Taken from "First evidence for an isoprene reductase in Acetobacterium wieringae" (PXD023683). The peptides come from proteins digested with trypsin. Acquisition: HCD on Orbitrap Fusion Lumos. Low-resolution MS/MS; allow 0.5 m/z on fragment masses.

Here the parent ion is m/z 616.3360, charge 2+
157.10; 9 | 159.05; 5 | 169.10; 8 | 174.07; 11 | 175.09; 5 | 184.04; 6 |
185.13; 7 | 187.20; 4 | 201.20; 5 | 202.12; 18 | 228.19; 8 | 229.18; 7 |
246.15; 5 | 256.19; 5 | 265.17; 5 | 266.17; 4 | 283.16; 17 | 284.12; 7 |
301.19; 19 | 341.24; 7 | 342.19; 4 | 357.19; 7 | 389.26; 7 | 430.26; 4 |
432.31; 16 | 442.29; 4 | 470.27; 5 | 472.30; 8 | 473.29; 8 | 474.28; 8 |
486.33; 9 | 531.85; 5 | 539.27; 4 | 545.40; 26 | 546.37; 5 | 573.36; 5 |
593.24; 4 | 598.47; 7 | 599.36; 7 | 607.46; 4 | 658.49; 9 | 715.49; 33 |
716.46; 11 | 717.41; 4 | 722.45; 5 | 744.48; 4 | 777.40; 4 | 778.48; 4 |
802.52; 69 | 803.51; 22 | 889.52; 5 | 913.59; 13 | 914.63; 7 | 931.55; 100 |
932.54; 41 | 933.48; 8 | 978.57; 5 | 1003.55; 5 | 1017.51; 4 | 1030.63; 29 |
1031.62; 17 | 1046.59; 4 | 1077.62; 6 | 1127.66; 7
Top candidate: NSVESGIISVAR
Certainty: 99%
Alternative assignments: none
PTMs: none
Elemental formula: C51H90N16O19
Calculated monoisotopic mass: 1230.6568 Da
Precursor error: +0.5 ppm
Cleavages seen: 8 of 11
Labelled peaks: y1-H2O at 157.10, a2 at 174.07, b2-H2O at 184.04, b2-NH3 at 185.13, b2 at 202.12, y2-H2O at 228.19, y2 at 246.15, b3-H2O at 283.16, b3 at 301.19, b4 at 430.26, y4 at 432.31, y5 at 545.40, p-H2O²⁺ at 607.46, y6 at 658.49, y7 at 715.49, y7 13C at 716.46, y8 at 802.52, y8 13C at 803.51, y9-H2O at 913.59, y9 at 931.55, y9 13C at 932.54, y10 at 1030.63, y10 13C at 1031.62